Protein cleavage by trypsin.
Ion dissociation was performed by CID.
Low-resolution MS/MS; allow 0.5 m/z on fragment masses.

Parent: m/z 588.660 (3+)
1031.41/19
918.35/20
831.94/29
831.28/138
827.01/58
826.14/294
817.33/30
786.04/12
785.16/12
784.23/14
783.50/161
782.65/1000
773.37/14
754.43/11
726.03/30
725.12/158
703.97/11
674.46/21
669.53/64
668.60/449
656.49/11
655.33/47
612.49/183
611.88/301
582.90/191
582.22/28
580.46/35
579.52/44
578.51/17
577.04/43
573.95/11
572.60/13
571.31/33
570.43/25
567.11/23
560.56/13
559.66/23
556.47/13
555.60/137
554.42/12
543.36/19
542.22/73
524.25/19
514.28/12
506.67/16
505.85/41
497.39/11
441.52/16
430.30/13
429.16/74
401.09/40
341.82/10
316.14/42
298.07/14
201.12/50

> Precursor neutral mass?
Result 1762.958 Da; calc: (m/z − 1.00728) × 3.

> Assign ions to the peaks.
- 782.65: y13^2+
- 668.60: y11^2+
- 611.88: y10^2+
- 826.14: y14^2+
- 582.90: p-H2O^3+
- 725.12: y12^2+
- 555.60: y9^2+
- 429.16: b4
- 542.22: b5
- 201.12: b2
- 655.33: b6
- 316.14: b3
- 505.85: y8^2+
- 543.36: b5 13C
- 430.30: b4 13C
- 656.49: b6 13C
- 754.43: b7

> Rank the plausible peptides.
LSDLILVQEALQEHR (near certain)

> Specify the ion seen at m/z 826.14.
That peak, m/z 826.14, is y14^2+: the last 14 residues (SDLILVQEALQEHR), charge 2+.